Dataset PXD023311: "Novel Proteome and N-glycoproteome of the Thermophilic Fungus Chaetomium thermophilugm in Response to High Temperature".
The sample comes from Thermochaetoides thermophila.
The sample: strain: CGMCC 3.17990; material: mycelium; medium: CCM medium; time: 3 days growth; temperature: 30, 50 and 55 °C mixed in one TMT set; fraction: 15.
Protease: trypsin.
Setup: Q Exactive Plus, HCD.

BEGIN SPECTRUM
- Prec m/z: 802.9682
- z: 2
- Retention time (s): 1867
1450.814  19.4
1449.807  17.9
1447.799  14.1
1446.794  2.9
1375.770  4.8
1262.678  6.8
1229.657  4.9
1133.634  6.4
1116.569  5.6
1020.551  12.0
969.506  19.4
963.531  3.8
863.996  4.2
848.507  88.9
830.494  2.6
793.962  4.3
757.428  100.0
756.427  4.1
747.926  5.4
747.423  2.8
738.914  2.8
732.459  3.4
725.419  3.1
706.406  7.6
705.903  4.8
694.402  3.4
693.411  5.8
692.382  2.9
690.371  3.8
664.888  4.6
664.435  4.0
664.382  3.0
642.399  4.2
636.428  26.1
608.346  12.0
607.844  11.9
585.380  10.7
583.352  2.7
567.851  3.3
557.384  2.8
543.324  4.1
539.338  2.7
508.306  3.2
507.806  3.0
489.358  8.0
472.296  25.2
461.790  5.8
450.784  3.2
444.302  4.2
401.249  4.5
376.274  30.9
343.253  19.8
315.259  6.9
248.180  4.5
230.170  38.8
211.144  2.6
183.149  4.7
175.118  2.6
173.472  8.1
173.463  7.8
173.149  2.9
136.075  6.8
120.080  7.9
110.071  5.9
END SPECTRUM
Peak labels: 376.274: y1 +K[TMT6plex]; 489.358: y2 +L; 636.428: y3 +F; 848.507: y5 +PD; 963.531: y6 +D; 1020.551: y7 +G; 1133.634: y8 +L; 1262.678: y9 +E; 343.253: b1 +[TMT6plex]-L; 472.296: b2 +E; 585.380: b3 +L; 642.399: b4 +G; 757.428: b5 +D; 969.506: b7 +PD; 1116.569: b8 +F; 1229.657: b9 +L; 830.494: y5-H2O; 315.259: a1; 444.302: a2; 557.384: a3; 793.962: prec-H2O 2+; 120.080: F immonium; 230.170: cleaved tag
Peptide: [TMT6plex]-LELGDPDFLK[TMT6plex]
Chance of being right: 0.99
Alternative assignments: none in contention
Modified residues: a TMT 6/10/11-plex tag on the N-terminus and a TMT 6/10/11-plex tag on K10 | Formula: C69[13C]8H123N13[15N]2O21 | Calculated mass: 1603.9227 Da | Mass error: -0.5 ppm | Matched intensity: 66% | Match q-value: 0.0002 | Protein: Gamma-glutamyltranspeptidase-like protein (CTHT_0004630, G0RXX5) | Location: 295-304 | Neutral mass: 1603.922 Da | Residues the ladder does not order: P6-D7